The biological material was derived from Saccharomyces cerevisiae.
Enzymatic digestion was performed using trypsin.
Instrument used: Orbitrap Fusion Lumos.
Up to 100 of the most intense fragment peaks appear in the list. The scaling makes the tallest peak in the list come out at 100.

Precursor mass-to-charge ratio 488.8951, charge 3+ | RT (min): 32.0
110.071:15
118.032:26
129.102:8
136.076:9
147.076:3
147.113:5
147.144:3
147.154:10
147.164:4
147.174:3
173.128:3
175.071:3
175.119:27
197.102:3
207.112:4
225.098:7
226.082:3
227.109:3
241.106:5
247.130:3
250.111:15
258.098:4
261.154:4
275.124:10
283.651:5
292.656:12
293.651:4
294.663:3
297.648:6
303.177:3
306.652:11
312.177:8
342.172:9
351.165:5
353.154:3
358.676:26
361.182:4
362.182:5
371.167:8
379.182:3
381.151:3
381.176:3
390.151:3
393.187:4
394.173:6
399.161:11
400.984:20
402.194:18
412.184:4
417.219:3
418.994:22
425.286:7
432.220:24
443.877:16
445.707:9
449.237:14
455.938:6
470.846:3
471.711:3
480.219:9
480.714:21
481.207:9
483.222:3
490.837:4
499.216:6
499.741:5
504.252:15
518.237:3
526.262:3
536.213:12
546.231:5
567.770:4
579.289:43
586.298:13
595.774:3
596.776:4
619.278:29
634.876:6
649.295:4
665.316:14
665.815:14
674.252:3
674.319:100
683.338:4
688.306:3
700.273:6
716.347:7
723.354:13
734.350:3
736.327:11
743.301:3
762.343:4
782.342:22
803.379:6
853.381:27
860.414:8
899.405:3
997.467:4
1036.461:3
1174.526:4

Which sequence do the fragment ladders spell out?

A neutral mass of 1463.663 Da follows from the precursor at m/z 488.8951 with charge 3+.

The y series is read from the C-terminus and starts from water plus a proton (19.018):
y1 175.119: +156.101 = R
y? 303.177: +128.058 = perhaps Q, or A + G (order unknown)
y? 417.219: +114.042 = N
y? 504.252: +87.033 = S
y? 619.278: +115.026 = D
y? 782.342: +163.064 = Y
y? 853.381: +71.039 = A
MH+ exceeds the last y ion by 611.29, corresponding to residues not identified by this step

b series | from N-terminus | start H+ (1.007):
b2 275.124: +274.117 = a mass that would fit H + H
b3 412.184: +137.060 = H
b4 499.216: +87.032 = S
b6 683.338: +184.122 = perhaps A + L/I (order unknown)

Across the two ladders, b 499.216 to the complement of y 853.381: 113.08 = L/I

What the steps support is {274.117}HSLAYDSN{128.058}R; they leave the rest open. Each L may be isoleucine.

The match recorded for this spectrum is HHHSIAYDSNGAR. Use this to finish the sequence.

- HH: calculated 274.118, observed 274.117
- GA: calculated 128.059, observed 128.058
The peptide's calculated mass is 1463.665 Da.

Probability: 99%
Assigned peaks:
110.071 Imm-H
136.076 Imm-Y
175.119 y1
241.106 b4-H2O 2+
247.130 a2
250.111 b4 2+
275.124 b2
297.648 b5-H2O 2+
303.177 y3
306.652 b5 2+
342.172 b6 2+
394.173 b3-H2O
412.184 b3
417.219 y4
481.207 b4-H2O
483.222 precursor-NH3 3+
499.216 b4
504.252 y5
619.278 y6
683.338 b6
782.342 y7
853.381 y8
1036.461 y10-NH3